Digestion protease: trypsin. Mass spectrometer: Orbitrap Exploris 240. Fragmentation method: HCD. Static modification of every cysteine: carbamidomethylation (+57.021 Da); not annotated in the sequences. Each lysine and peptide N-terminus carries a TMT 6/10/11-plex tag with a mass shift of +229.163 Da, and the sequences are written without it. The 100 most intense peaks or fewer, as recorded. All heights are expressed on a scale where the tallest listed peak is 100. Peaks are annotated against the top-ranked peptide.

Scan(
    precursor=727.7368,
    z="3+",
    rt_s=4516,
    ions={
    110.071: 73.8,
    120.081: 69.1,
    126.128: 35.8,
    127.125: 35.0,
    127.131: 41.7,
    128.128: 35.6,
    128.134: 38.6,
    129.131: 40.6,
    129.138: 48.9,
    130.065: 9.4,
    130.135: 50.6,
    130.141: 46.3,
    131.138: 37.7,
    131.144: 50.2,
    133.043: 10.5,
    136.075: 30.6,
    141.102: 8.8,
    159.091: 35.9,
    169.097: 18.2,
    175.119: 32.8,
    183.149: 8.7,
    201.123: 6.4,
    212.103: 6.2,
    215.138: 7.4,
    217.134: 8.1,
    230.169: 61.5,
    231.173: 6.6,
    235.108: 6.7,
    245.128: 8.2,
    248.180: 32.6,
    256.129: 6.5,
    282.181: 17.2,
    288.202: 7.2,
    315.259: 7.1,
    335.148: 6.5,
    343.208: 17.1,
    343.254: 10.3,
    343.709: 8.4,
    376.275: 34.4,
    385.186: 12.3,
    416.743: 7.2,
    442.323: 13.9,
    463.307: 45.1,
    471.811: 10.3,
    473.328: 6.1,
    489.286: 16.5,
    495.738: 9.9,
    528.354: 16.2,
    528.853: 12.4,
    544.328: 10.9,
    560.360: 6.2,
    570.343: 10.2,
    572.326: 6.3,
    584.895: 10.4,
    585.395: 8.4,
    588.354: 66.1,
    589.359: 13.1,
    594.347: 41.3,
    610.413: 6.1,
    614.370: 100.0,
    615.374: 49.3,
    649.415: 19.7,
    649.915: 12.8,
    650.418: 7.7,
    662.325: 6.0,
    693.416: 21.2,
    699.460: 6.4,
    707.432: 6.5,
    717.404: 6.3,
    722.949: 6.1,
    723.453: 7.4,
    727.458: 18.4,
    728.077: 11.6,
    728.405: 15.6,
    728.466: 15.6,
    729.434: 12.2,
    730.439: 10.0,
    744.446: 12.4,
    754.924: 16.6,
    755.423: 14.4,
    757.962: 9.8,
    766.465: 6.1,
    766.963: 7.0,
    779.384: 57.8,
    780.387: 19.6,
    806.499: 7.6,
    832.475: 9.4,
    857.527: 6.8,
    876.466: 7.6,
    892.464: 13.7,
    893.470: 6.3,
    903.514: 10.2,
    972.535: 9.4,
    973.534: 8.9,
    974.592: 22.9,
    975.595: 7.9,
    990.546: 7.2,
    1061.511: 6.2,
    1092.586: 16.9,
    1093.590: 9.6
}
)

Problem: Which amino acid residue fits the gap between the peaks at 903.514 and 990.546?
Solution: The distance between the peaks is 87.032, which fits the residue mass of serine (S), 87.032.

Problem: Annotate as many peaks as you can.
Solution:
- 175.12: y1
- 779.38: y6
- 892.46: y7
- 1092.59: y9
- 489.29: b3
- 588.35: b4
- 832.48: b6
- 903.51: b7
- 990.55: b8
- 570.34: b4-H2O
- 972.54: b8-H2O
- 560.36: a4
- 120.08: imm. F
- 133.04: imm. C(cam)
- 136.08: imm. Y
- 230.17: whole tag
- 126.13: reporter
- 127.13: reporter
- 127.13: reporter
- 128.13: reporter
- 128.13: reporter
- 129.13: reporter
- 129.14: reporter
- 130.14: reporter
- 130.14: reporter
- 131.14: reporter
- 131.14: reporter
- 231.17: whole tag isotope
- 589.36: b4 isotope
- 780.39: y6 isotope
- 893.47: y7 isotope
- 973.53: b8-H2O isotope
- 1093.59: y9 isotope

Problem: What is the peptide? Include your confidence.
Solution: SATVPFASVSLIPYCLAR
Assignment confidence: high, 99%
Competing matches: none found

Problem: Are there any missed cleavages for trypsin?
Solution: Count: 0.

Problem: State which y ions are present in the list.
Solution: y1, y6, y7 and y9.

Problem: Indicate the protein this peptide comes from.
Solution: Glucose-6-phosphatase catalytic subunit 1 (G6pc1, P35576), residues 330 to 347.